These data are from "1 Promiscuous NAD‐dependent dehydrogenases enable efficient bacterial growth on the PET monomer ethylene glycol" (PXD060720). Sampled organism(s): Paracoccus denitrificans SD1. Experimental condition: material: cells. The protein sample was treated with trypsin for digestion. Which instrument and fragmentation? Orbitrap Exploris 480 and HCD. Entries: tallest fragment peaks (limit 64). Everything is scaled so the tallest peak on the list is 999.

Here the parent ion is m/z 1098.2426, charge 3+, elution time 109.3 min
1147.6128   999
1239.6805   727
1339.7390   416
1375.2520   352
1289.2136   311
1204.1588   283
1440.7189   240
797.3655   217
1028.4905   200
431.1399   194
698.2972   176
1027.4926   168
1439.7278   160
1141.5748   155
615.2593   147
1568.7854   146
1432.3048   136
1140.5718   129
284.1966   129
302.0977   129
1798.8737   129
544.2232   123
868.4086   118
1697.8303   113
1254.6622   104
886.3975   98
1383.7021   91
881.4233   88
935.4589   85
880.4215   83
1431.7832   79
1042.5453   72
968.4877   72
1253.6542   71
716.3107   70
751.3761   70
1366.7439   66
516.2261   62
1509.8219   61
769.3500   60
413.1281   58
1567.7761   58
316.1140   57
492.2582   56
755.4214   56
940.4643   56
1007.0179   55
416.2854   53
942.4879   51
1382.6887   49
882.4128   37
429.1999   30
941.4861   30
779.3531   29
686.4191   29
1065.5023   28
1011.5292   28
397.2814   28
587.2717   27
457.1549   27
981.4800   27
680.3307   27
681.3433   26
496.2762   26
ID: DGEELATVALPIAGLMSDRPAAEVAEAAQGIVK
ID confidence: 90%
Modified residues: none
Theoretical neutral mass: 3291.7021 Da
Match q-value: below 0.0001
Taxon: Paracoccus denitrificans
Residues the ladder does not order: D1-E3, P11-I12, G14-D18, R19-E26, A27-Q29, G30-K33
Peak labels:
284.1966: int. VAL
302.0977: b3
316.1140: int. GEE
413.1281: b4-H2O
416.2854: y4
429.1999: int. GEEL
431.1399: b4
516.2261: a5
544.2232: b5
615.2593: b6
686.4191: y7
698.2972: b7-H2O
716.3107: b7
755.4214: y15²⁺
797.3655: b8-H2O
868.4086: b9-H2O
981.4800: b10-H2O
1007.0179: y20²⁺
1042.5453: y21²⁺
1147.6128: y23²⁺
1204.1588: y24²⁺
1239.6805: y25²⁺
1289.2136: y26²⁺
1339.7390: y27²⁺
1366.7439: y28-NH3²⁺
1375.2520: y28²⁺
1431.7832: y29²⁺
1509.8219: y15